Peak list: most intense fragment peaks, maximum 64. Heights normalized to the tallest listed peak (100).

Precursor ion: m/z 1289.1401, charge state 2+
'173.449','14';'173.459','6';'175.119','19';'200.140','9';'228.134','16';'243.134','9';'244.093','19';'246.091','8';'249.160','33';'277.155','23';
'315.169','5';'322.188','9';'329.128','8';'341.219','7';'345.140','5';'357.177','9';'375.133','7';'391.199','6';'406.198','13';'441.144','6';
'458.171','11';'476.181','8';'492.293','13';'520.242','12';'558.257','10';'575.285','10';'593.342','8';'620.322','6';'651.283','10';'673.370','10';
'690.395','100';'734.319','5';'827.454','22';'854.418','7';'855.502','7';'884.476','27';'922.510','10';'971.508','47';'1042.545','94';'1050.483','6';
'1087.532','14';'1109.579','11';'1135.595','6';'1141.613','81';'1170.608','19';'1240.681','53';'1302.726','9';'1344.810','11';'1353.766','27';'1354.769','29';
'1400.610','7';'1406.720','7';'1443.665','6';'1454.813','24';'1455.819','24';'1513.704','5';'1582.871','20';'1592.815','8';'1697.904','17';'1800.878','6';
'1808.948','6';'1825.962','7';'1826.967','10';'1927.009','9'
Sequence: YLENMTQDQTLVVASGHPTGLFR
Conf.: almost certain
PTMs: none
Calculated monoisotopic mass: 2576.2693 Da
Mass error: -1.4 ppm
Share of listed intensity explained: 77%
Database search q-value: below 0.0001
Source protein: Urocanate hydratase (hutU, D5RDU2)
Taxon: Fusobacterium nucleatum
Ion assignments:
'173.449','14' "none";'173.459','6' "none";'175.119','19' "y1";'200.140','9' "none";'228.134','16' "none";'243.134','9' "internal-LE";'244.093','19' "internal-EN";'246.091','8' "internal-NM";'249.160','33' "a2";'277.155','23' "b2";
'315.169','5' "internal-VASG";'322.188','9' "y2";'329.128','8' "none";'341.219','7' "none";'345.140','5' "internal-TQD";'357.177','9' "internal-LEN";'375.133','7' "internal-ENM";'391.199','6' "none";'406.198','13' "b3";'441.144','6' "none";
'458.171','11' "none";'476.181','8' "internal-ENMT";'492.293','13' "y4";'520.242','12' "b4";'558.257','10' "none";'575.285','10' "none";'593.342','8' "y5";'620.322','6' "none";'651.283','10' "b5";'673.370','10' "y6-17";
'690.395','100' "y6";'734.319','5' "b6-18";'827.454','22' "y7";'854.418','7' "none";'855.502','7' "none";'884.476','27' "y8";'922.510','10' "none";'971.508','47' "y9";'1042.545','94' "y10";'1050.483','6' "none";
'1087.532','14' "none";'1109.579','11' "none";'1135.595','6' "none";'1141.613','81' "y11";'1170.608','19' "none";'1240.681','53' "y12";'1302.726','9' "none";'1344.810','11' "none";'1353.766','27' "y13";'1354.769','29' "y13+i";
'1400.610','7' "none";'1406.720','7' "none";'1443.665','6' "none";'1454.813','24' "y14";'1455.819','24' "y14+i";'1513.704','5' "none";'1582.871','20' "y15";'1592.815','8' "none";'1697.904','17' "y16";'1800.878','6' "none";
'1808.948','6' "y17-17";'1825.962','7' "y17";'1826.967','10' "y17+i";'1927.009','9' "y18"

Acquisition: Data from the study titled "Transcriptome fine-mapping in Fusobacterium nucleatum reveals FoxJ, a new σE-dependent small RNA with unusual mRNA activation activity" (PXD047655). The sample was prepared from Fusobacterium nucleatum subsp. nucleatum ATCC 23726. Sample details: strain: ATCC 23726; material: cells; genome: NZ_CP028109.1. Digestion: trypsin. The instrument in this experiment was Orbitrap Fusion; ions were fragmented by HCD.